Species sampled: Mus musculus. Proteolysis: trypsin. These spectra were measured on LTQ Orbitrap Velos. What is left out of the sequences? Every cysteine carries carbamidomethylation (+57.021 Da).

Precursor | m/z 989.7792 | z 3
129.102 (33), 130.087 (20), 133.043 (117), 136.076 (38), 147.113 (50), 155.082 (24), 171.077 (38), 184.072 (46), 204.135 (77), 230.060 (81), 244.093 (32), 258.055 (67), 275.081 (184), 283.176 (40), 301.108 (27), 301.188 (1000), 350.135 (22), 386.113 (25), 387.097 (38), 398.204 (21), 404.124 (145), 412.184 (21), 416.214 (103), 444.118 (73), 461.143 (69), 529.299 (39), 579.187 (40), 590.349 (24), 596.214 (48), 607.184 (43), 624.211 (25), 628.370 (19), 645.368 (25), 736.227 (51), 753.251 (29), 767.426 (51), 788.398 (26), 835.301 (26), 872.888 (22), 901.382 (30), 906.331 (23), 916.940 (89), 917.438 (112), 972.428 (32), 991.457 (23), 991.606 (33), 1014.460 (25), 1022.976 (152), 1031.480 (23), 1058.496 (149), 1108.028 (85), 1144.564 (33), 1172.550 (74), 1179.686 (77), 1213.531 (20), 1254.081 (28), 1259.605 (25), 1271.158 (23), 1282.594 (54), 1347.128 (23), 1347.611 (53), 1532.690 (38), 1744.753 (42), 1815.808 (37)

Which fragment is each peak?
y1 +K = 147.113, y2 +G = 204.135, y3 +P = 301.188, y4 +D = 416.214, y5 +L = 529.299, y6 +V = 628.370, y7 +C = 788.398, y8 +E = 917.438, y9 +N = 1031.480, y10 +I = 1144.564, y11 +D = 1259.605, y16²⁺ = 916.940, y18²⁺ +PD = 1022.976, y19²⁺ +A = 1058.496, y20²⁺ +V = 1108.028, y21²⁺ +E = 1172.550, y22²⁺ +Y = 1254.081, y23²⁺ +G = 1282.594, b2 +CN = 275.081, b3 +E = 404.124, b4 +G = 461.143, b5 +Y = 624.211, b6 +E = 753.251, y1-H2O = 129.102, y1-NH3 = 130.087, y3-H2O = 283.176, y4-H2O = 398.204, y9-NH3 = 1014.460, b2-NH3 = 258.055, b3-H2O = 386.113, b3-NH3 = 387.097, b4-NH3 = 444.118, b5-NH3 = 607.184, b6-NH3 = 736.227, b7-NH3 = 835.301, b8-NH3 = 906.331, a1 = 133.043, a5 = 596.214, int PG = 155.082, int NE = 244.093, int EGY = 350.135, Imm-Y = 136.076

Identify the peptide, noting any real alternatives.
CNEGYEVAPDGRTCVDINECVLDPGK, probability 90%

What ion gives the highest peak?
m/z 301.188, ion y3, the last 3 residues (PGK), charge 1+.

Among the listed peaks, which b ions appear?
b2, b3, b4, b5 and b6.

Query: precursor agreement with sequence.
Theory gives m/z 989.7688; the error is then +10.5 ppm.